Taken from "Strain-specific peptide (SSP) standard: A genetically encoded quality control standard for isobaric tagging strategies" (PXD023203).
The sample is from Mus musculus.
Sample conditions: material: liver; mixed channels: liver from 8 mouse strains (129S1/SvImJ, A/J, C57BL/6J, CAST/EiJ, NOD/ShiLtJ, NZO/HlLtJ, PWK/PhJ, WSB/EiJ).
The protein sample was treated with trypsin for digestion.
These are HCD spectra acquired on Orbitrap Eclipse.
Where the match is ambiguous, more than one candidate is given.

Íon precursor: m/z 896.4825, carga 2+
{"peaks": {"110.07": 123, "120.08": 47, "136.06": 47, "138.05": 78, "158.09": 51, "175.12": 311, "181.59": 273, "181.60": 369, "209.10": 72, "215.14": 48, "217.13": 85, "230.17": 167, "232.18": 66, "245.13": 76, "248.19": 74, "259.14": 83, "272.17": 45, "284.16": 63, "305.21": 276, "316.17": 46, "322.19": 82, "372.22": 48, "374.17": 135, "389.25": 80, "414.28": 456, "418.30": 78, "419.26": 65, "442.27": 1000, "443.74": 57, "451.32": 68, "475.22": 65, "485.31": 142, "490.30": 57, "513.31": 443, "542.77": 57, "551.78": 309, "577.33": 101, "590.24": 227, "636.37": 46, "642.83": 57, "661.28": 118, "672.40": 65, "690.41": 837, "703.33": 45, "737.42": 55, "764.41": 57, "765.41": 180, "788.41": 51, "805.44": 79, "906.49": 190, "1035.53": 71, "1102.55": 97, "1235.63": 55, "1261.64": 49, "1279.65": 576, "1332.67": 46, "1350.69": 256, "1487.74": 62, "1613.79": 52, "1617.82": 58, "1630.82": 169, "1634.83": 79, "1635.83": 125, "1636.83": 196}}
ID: (+304.21)-HAPFETDISTLTR
Reliability: 99%
Modifications: a TMTpro tag on the N-terminus | Matched intensity: 70% | Backbone bonds with an ion: 10 of 12 | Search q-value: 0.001 | Taxon: Mus musculus
Matched peaks: 442.27 is b1+; 690.41 is y6+; 1279.65 is y11+; 414.28 is a1+; 513.31 is b2+; 175.12 is y1+; 551.78 is b7++; 305.21 is whole tag; 1350.69 is y12+; 590.24 is PFETD internal; 906.49 is y8+; 485.31 is a2+; 374.17 is PFE internal; 110.07 is immonium H; 577.33 is y5+; 1102.55 is b7+; 217.13 is PF-CO internal; 259.14 is y2-NH3+; 389.25 is y3+; 805.44 is y7+; 245.13 is PF internal; 1035.53 is y9+; 475.22 is PFET internal; 672.40 is y6-H2O+; 642.83 is b9-H2O++; 542.77 is b7-H2O++; 490.30 is y4+; 788.41 is y7-NH3+; 158.09 is y1-NH3+; 1261.64 is y11-H2O+; 372.22 is y3-NH3+; 215.14 is TL internal; 120.08 is immonium F; 1332.67 is y12-H2O+; 316.17 is APF internal; 703.33 is PFETDI internal